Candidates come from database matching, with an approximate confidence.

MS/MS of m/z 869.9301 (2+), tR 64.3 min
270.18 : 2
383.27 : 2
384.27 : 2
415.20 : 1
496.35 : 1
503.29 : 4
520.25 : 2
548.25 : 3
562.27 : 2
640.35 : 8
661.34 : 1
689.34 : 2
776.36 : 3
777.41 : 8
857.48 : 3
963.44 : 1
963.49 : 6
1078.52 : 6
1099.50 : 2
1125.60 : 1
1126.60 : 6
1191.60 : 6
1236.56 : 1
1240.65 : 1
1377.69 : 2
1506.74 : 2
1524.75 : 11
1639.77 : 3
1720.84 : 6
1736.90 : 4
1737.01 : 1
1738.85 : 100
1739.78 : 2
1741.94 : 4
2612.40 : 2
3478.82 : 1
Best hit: VDFWLDWHHTNLR (prob. 99%)
Molecular formula: C82H111N23O20
Calculated monoisotopic mass: 1737.8376 Da
Precursor error: +4.6 ppm
Matched intensity: 80%
Backbone bonds with an ion: 9 of 12
Precursor neutral mass: 1737.846 Da
What each peak is: 1738.85 is parent | 1524.75 is y11 | 777.41 is y6 | 640.35 is y5 | 1191.60 is y9 | 1078.52 is y8 | 963.49 is y7 | 503.29 is y4 | 548.25 is b4 | 1639.77 is y12 | 776.36 is b6 | 1377.69 is y10 | 1099.50 is b8 | 1506.74 is y11-18 | 689.34 is y10^2+ | 520.25 is a4 | 1236.56 is b9 | 661.34 is b5 | 415.20 is int WLD

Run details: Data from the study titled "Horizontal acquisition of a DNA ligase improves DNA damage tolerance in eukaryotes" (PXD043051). Taxonomy: Adineta vaga. Experimental condition: material: whole animal soluble protein extract. The peptides come from proteins digested with trypsin. The spectra were recorded on timsTOF Pro.